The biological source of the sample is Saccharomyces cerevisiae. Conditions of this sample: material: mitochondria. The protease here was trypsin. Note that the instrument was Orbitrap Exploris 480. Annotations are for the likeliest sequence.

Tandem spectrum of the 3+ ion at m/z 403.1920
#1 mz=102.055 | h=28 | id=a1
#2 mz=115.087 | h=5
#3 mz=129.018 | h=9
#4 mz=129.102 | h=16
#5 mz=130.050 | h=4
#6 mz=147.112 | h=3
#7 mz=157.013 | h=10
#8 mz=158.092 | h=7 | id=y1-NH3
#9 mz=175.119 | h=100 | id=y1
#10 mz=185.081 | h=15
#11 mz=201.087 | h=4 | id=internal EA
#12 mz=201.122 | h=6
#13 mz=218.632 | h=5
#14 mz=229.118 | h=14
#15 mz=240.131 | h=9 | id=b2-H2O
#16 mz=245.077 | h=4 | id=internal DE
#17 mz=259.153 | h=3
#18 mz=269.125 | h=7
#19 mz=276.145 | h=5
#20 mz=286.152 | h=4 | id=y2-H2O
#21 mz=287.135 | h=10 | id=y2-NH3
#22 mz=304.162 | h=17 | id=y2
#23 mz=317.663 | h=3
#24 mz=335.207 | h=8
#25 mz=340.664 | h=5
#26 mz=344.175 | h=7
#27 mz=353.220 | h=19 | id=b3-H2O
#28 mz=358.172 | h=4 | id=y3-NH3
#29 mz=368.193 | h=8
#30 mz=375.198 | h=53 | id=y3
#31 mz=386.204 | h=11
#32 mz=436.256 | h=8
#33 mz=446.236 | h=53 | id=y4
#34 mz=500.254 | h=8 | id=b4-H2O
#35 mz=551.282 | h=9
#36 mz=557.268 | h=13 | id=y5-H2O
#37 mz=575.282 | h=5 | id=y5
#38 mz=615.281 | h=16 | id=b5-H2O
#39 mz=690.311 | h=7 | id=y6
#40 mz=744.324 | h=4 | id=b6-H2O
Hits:
1) EKIM(+15.99)DEAAER [99%]
Chemical formula: C48H82N14O20S | Theoretical neutral mass: 1206.5551 Da | Explained intensity: 69% | From protein: Uncharacterized protein YBR255C-A (YBR255C-A, Q3E776) | Order taken from the database: E1-M4